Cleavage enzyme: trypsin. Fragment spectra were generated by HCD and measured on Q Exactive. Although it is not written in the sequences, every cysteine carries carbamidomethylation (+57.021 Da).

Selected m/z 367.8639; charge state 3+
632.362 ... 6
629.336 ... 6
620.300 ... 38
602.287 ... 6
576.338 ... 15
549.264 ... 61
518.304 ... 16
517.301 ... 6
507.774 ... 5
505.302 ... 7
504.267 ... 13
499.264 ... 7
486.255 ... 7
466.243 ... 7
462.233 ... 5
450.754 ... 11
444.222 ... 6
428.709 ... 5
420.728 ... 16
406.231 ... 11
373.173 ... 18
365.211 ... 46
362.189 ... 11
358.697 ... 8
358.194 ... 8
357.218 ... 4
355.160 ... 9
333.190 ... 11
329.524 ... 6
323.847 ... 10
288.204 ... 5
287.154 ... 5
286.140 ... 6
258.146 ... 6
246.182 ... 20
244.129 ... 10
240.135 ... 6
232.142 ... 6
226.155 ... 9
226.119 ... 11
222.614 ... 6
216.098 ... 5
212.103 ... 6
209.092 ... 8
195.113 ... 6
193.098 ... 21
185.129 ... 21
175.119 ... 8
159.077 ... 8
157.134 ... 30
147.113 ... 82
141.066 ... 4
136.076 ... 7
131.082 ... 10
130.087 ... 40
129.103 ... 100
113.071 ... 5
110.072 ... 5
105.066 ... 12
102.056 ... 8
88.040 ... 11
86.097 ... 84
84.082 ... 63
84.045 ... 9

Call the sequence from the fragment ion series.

Neutral mass 1100.570 Da (precursor m/z 367.8639, 3+).

y ladder from the C-terminus, baseline water + proton = 19.018:
y1 147.113: +128.095 = K
y2 246.182: +99.069 = V
y4 504.267: +258.085 = perhaps E + E
y5 632.362: +128.095 = K
From the final y ion to the full peptide (MH+): 469.22 = a stretch of undetermined residues

Start at 1.007 (a proton) and follow the b series from the N-terminus:
b2 244.129: +243.122 = maybe D + K, or R + S; order not shown
b3 373.173: +129.044 = E

Between the cleavages of b 373.173 and y 632.362, by the precursor mass: 97.05 = P

Combined: [gap 243.122]EPK[gap 258.085]VK. These steps give only the mass of each gap.

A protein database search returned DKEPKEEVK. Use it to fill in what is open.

243.122 Da is DK, whose residues add up to 243.122.
258.085 Da is EE, whose residues add up to 258.085.
Peptide mass: 1100.571 Da (calculated).

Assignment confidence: confident, 99%
Marked peaks:
* 84.045 = immonium E-H2O
* 84.082 = immonium K-NH3
* 88.040 = a(1)
* 102.056 = immonium E
* 129.103 = y(1)-H2O
* 130.087 = y(1)-NH3
* 147.113 = y(1)
* 226.119 = b(2)-H2O
* 244.129 = b(2)
* 246.182 = y(2)
* 329.524 = y(8)^3+
* 355.160 = b(3)-H2O
* 357.218 = y(3)-H2O
* 358.194 = y(3)-NH3
* 362.189 = precursor-NH3^3+
* 365.211 = y(6)^2+
* 373.173 = b(3)
* 420.728 = y(7)-H2O^2+
* 428.709 = b(7)^2+
* 486.255 = y(4)-H2O
* 504.267 = y(4)
* 632.362 = y(5)